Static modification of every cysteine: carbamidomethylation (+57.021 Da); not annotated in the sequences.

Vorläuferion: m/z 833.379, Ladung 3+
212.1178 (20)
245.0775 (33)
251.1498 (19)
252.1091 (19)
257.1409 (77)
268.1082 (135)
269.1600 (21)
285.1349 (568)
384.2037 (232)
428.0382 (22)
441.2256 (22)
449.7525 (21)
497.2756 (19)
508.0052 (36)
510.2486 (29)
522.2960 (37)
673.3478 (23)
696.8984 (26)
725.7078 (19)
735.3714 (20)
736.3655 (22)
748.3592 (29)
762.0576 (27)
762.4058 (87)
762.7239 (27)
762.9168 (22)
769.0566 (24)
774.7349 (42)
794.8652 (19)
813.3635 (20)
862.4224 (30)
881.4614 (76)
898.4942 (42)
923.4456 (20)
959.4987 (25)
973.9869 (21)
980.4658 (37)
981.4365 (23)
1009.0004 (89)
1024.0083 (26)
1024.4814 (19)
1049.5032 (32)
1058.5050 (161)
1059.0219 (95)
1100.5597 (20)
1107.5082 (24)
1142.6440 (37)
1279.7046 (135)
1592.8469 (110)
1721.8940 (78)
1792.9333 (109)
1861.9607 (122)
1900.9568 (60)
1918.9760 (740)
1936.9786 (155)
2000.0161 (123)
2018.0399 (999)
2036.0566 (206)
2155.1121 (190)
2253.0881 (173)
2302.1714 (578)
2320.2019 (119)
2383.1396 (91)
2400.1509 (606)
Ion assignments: 881.4614 -> y8 | 522.2960 -> y9²⁺ | 1142.6440 -> y10 | 1279.7046 -> y11 | 696.8984 -> y12²⁺ | 762.4058 -> y13²⁺ | 1107.5082 -> y19²⁺ | 285.1349 -> b2 | 384.2037 -> b3 | 441.2256 -> b4 | 1592.8469 -> y14-H3PO4 | 1721.8940 -> y15-H3PO4 | 1792.9333 -> y16-H3PO4 | 980.4658 -> y17-H3PO4²⁺ | 1058.5050 -> y19-H3PO4²⁺ | 2253.0881 -> y20-H3PO4 | 510.2486 -> b5-H3PO4 | 257.1409 -> a2
Candidate: FHVGS[Phospho]AES[Phospho]MLHVR[Label:13C(6)]PGGYTPQR[Label:13C(6)] [99%]
Mods: phosphorylation on S5, phosphorylation on S8, a heavy SILAC label on R13 and a heavy SILAC label on R21
Monoisotopic mass: 2497.1166 Da
Explained intensity: 29%
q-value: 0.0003
Neutral mass: 2497.115 Da

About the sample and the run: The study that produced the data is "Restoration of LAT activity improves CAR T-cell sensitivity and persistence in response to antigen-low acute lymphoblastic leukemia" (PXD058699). Organism: Homo sapiens. The study asks why CD22BBz CAR T-cells respond poorly to antigen-low leukemia, using SILAC phosphoproteomics. CD22BBz CAR Jurkat cells were co-incubated for 15 minutes with NALM6 cells expressing wild-type or low CD22. Heavy and light CAR-Jurkat cells were mixed per replicate, with label-flip in two of four replicates. Proteins were cut into peptides with trypsin. What were the spectra measured on? Q Exactive HF-X. Fragment peaks have been charge-reduced to 1+ wherever their charge could be determined.